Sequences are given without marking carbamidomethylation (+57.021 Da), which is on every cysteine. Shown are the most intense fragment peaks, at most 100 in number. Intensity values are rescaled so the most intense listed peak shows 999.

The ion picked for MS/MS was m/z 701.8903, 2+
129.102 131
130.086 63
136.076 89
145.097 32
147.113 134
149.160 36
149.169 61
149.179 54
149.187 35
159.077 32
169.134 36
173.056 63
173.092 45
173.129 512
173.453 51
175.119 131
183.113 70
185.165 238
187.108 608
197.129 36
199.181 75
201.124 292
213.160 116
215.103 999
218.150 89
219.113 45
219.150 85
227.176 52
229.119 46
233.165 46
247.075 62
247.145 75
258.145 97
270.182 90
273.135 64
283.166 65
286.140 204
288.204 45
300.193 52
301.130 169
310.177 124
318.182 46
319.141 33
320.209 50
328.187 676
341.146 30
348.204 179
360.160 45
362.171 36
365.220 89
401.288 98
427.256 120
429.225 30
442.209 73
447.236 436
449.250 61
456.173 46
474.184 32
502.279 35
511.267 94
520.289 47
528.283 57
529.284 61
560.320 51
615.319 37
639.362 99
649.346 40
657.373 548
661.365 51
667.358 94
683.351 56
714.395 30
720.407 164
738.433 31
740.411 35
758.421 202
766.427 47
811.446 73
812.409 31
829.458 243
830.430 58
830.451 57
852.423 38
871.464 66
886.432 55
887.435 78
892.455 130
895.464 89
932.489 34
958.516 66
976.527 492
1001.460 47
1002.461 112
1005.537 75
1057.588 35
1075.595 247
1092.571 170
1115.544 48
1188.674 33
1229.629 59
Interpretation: DVIVFATPLHYK
Match probability: 99%
PTMs: none
Elemental formula: C68H103N15O17
Calculated monoisotopic mass: 1401.7656 Da
Intensity explained: 58%
Protein match: phosphoribosylglycinamide formyltransferase 1 (purN, D5RFG8)
Neutral mass: 1401.766 Da
Residues the ladder does not order: D1-V2
Assignments: y1-18 129.102, y1-17 130.086, imm(Y) 136.076, internal AT-28 145.097, y1 147.113, internal AT 173.092, internal VI-28 185.165, a2 187.108, internal VI 213.160, b2 215.103, internal FA 219.113, internal VF-28 219.150, internal VF 247.145, internal HY-28 273.135, a3 300.193, internal HY 301.130, y2 310.177, internal VFA 318.182, b3 328.187, internal PLH 348.204, b4 427.256, y3-18 429.225, y3 447.236, internal TPLH 449.250, internal PLHY 511.267, y4 560.320, y5 657.373, y6-18 740.411, y6 758.421, y7-18 811.446, y7 829.458, y8-18 958.516, y8 976.527, y9-18 1057.588, y9 1075.595, y10 1188.674

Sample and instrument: organism=Fusobacterium nucleatum subsp. nucleatum ATCC 23726. Conditions of this sample: strain: ATCC 23726; material: cells; genome: NZ_CP028109.1. Proteolytic enzyme: trypsin. Acquisition: HCD on Orbitrap Fusion.